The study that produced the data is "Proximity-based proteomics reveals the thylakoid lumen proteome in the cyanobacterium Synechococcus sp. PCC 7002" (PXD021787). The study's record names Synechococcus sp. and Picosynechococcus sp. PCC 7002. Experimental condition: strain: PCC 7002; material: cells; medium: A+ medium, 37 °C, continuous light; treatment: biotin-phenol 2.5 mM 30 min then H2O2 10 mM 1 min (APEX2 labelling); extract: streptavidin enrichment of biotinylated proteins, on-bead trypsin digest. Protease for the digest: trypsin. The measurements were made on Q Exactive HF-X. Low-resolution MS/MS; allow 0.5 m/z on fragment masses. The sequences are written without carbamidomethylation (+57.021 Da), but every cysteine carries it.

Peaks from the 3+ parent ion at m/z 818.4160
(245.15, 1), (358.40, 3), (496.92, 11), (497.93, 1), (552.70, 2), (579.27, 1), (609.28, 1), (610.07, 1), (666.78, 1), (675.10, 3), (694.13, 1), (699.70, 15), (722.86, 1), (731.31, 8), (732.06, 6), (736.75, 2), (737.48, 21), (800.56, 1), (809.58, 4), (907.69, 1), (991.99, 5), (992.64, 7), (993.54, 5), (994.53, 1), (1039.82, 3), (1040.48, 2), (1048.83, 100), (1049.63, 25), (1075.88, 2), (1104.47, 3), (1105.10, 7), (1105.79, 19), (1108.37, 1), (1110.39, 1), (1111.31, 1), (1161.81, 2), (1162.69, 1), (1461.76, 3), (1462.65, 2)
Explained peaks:
992.64	y9
496.92	y9(2+)
675.10	y12(2+) +NLE
1048.83	y19(2+)
699.70	y19(3+)
1105.10	y20(2+) +I
737.48	y20(3+)
358.40	b3 +MII
1105.79	b10
1461.76	b13 +NLE
1039.82	y19-18(2+)
993.54	y9+i
1462.65	b13+i
Proposed peptide: MIIPANINHTNLEPM(ox)CIGIASK, probability 90%
Monoisotopic mass: 2452.2277 Da
Precursor mass error: -0.6 ppm
Intensity explained: 72%
Backbone bonds with an ion: 4 of 21
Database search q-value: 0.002
Protein match: Phosphomethylpyrimidine synthase (thiC, B1XIG4)
Order taken from the database: M1-I2, P4-T10, N11-E13, P14-K22